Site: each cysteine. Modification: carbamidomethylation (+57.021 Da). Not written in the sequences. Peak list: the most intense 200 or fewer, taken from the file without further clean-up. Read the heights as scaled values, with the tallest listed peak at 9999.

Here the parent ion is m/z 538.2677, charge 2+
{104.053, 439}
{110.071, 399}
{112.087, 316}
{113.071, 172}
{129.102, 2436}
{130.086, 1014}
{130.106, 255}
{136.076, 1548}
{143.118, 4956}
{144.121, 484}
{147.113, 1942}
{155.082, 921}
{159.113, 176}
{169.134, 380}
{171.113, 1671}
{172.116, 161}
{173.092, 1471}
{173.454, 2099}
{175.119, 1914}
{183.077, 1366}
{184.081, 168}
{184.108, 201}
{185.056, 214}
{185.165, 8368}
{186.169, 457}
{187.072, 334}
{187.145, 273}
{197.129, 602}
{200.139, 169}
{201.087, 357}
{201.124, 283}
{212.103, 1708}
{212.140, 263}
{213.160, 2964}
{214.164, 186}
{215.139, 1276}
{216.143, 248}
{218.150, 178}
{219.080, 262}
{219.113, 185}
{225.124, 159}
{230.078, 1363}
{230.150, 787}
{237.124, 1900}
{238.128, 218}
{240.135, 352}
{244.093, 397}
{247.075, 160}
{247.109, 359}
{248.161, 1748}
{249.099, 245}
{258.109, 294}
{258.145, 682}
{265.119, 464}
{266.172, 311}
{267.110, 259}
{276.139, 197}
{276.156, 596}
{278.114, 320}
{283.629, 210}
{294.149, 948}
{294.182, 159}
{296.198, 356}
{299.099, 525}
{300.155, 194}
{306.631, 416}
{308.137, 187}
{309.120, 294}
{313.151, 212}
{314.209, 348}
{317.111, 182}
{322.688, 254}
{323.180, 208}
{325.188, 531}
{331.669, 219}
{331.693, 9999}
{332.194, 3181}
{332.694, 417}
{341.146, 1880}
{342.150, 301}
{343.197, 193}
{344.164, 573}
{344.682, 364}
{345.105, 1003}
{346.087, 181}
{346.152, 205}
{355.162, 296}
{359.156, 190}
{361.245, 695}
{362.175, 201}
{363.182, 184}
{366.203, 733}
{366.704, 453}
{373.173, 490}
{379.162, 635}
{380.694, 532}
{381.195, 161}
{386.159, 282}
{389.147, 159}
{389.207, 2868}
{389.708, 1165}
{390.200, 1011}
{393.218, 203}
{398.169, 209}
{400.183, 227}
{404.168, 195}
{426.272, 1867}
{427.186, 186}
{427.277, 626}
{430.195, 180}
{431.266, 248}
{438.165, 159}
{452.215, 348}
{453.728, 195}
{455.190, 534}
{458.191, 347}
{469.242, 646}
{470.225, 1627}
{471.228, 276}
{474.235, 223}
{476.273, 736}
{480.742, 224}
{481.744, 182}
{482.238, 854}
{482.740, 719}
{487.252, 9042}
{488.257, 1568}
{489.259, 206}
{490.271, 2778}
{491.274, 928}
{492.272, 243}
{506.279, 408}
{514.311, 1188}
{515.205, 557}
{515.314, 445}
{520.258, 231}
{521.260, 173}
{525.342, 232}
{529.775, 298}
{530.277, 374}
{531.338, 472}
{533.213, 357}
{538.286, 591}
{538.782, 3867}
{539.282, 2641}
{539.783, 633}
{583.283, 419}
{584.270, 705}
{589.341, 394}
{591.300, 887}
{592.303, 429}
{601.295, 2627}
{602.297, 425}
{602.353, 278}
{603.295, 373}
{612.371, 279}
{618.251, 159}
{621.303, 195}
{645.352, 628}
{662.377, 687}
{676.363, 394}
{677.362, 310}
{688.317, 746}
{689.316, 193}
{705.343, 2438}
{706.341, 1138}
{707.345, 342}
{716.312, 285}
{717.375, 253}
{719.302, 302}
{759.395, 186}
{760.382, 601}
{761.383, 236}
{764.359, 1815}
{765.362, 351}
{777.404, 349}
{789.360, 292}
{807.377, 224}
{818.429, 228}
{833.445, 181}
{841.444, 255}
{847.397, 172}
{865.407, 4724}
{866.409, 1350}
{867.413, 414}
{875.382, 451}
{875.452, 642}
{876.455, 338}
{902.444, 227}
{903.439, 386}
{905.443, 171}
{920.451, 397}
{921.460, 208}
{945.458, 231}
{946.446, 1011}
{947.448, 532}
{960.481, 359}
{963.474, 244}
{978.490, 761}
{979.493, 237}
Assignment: EAGLNDDITK
Confidence: highly likely, 90%
Modified residues: none
Elemental formula: C44H74N12O19
Calculated monoisotopic mass: 1074.5193 Da
Precursor mass error: +1.4 ppm
Intensity explained: 13%
Bond coverage: 8 of 9
Protein: Bifunctional folate synthesis protein (folK, D5RF45)
Location: 40-49
Precursor neutral mass: 1074.521 Da
Annotation: 129.102 y1-18; 130.086 y1-17; 130.106 y1-18 iso1; 147.113 y1; 173.092 a2; 183.077 b2-18; 184.081 b2-18 iso1; 201.087 b2; 230.150 y2-18; 248.161 y2; 258.109 b3; 361.245 y3; 476.273 y4; 591.300 y5; 592.303 y5 iso1; 688.317 y6-17; 689.316 y6-17 iso1; 705.343 y6; 706.341 y6 iso1; 707.345 y6 iso2; 818.429 y7; 875.452 y8; 876.455 y8 iso1

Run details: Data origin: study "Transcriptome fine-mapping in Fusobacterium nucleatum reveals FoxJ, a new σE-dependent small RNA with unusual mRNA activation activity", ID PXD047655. Sample origin: Fusobacterium nucleatum subsp. nucleatum ATCC 23726. Conditions of this sample: strain: ATCC 23726; material: cells; genome: NZ_CP028109.1. Protease: trypsin. Fragment spectra were generated by HCD and measured on Orbitrap Fusion.